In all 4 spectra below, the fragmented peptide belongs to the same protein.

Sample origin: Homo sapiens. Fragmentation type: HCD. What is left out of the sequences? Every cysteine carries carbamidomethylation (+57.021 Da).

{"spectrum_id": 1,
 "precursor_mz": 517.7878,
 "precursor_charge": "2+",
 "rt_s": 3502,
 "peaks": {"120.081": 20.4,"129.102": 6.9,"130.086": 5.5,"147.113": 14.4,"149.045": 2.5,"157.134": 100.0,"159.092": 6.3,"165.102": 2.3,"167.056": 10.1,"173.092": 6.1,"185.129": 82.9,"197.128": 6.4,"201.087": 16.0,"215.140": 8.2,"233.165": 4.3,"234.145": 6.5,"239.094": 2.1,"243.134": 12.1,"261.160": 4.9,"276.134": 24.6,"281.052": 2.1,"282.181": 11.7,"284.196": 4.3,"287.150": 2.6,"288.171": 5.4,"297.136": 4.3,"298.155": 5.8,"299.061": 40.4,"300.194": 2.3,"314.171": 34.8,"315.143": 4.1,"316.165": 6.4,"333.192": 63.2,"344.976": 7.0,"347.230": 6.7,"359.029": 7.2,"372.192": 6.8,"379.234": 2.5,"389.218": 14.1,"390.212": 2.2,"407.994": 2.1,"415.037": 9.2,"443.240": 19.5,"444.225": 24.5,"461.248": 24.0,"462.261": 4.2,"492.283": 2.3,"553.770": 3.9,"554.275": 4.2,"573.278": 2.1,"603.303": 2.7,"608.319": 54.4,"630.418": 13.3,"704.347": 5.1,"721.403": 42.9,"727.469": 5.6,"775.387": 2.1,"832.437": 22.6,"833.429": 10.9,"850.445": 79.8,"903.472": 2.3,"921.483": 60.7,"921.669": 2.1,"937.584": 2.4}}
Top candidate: LAELFQWK
Confidence in the match: 0.99
Fragment ions:
157.134: a2
185.129: b2
850.445: y6
333.192: y2
921.483: y7
608.319: y4
721.403: y5
314.171: b3
276.134: int. FQ
444.225: y3-NH3
461.248: y3
832.437: y6-H2O
120.081: immonium F
443.240: y3-H2O
201.087: int. AE
147.113: y1
389.218: int. LFQ
243.134: int. EL
215.140: int. EL-CO
129.102: y1-H2O
316.165: y2-NH3
159.092: immonium W
173.092: int. AE-CO
130.086: y1-NH3
261.160: int. LF
233.165: int. LF-CO
315.143: int. QW
287.150: int. QW-CO
903.472: y7-H2O

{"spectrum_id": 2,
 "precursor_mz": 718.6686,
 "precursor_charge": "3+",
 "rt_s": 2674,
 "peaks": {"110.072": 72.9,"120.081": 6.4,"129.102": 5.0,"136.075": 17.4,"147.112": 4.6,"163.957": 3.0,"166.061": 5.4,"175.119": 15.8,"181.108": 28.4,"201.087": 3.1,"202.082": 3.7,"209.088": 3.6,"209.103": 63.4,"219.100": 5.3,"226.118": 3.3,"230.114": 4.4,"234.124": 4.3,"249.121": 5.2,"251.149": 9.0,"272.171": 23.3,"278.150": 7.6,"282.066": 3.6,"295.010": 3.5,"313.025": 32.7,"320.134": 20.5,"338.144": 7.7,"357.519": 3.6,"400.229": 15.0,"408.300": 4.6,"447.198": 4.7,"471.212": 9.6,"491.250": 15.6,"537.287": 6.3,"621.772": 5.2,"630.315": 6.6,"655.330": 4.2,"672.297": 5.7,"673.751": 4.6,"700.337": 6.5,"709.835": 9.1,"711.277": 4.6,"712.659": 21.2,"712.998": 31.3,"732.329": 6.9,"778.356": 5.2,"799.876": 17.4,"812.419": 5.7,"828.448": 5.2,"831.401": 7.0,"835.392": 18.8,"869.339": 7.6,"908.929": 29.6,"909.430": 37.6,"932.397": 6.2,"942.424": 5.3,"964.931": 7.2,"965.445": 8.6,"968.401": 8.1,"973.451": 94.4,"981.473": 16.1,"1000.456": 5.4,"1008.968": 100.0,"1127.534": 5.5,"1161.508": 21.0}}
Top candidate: HAEFAAERDWEQFHQPR
Confidence in the match: 0.99
Fragment ions:
1008.968: y16^2
973.451: y15^2
110.072: immonium H
209.103: b2
909.430: y14^2 isotope
712.998: precursor-NH3^3
908.929: y14^2
181.108: a2
272.171: y2
712.659: precursor-H2O^3
320.134: b3-H2O
835.392: y13^2
799.876: y12^2
175.119: y1
400.229: y3
338.144: b3
964.931: y15-NH3^2
120.081: immonium F
537.287: y4
812.419: y6
1127.534: y8
1000.456: y16-NH3^2
226.118: int. QP
201.087: int. AE

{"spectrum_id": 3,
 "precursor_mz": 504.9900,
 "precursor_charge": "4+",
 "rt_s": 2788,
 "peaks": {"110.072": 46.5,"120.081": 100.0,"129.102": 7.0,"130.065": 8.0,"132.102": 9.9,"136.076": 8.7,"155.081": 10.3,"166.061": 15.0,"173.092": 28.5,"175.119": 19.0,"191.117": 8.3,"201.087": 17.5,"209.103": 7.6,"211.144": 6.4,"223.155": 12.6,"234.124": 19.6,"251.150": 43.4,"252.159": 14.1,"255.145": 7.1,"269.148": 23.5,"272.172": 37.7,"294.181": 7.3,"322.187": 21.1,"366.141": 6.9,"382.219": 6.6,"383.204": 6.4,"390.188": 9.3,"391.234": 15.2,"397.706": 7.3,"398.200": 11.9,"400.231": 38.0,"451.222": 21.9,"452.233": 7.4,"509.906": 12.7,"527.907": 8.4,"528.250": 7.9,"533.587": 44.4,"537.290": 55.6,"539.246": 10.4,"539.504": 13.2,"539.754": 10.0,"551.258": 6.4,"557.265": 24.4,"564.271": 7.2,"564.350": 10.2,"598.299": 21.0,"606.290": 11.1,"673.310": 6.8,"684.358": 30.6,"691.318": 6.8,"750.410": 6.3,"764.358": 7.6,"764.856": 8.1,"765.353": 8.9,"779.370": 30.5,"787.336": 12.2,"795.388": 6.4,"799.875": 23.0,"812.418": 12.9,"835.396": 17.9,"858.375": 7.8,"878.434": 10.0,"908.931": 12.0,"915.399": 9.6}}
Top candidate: AEFAAERDWEQFHQPR
Confidence in the match: 0.99
Fragment ions:
120.081: immonium F
537.290: y4
110.072: immonium H
533.587: y12^3
400.231: y3
272.172: y2
684.358: y5
173.092: a2
557.265: y13^3
269.148: y4^2
799.875: y12^2
175.119: y1
835.396: y13^2
201.087: b2
812.418: y6
509.906: y11^3
908.931: y14^2
398.200: y6-NH3^2
606.290: y14^3
765.353: y11^2 2nd isotope
764.856: y11^2 isotope
764.358: y11^2
564.271: y8^2
255.145: y2-NH3
691.318: y10-NH3^2
382.219: y3-H2O
383.204: y3-NH3
795.388: y6-NH3

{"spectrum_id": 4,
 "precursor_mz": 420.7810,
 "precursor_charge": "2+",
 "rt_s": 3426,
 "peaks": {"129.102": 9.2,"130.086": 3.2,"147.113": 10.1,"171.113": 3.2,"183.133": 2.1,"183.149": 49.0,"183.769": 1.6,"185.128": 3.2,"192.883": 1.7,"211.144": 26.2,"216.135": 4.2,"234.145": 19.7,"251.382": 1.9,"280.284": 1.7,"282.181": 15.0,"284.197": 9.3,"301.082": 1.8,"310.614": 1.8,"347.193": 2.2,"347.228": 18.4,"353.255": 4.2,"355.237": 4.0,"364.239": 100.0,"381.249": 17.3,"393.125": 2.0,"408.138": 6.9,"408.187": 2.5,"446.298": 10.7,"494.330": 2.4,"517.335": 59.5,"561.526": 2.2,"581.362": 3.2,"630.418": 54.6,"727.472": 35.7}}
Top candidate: LPLAVLSK
Confidence in the match: 0.99
Fragment ions:
364.239: y7^2
517.335: y5
630.418: y6
183.149: a2
727.472: y7
211.144: b2
234.145: y2
347.228: y3
381.249: int. PLAV
282.181: int. PLA
446.298: y4
147.113: y1
284.197: int. LAV
129.102: y1-H2O
216.135: y2-H2O
355.237: y7-H2O^2
185.128: int. LA
171.113: int. AV
581.362: int. PLAVLS
130.086: y1-NH3
494.330: b5

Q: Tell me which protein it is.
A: dCTP pyrophosphatase 1 (DCTPP1, Q9H773).

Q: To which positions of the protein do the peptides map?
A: HAEFAAERDWEQFHQPR (38-54), AEFAAERDWEQFHQPR (39-54), LAELFQWK (67-74), LPLAVLSK (114-121).

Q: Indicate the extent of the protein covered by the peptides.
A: They cover 19% of the protein, 33 of its 170 residues.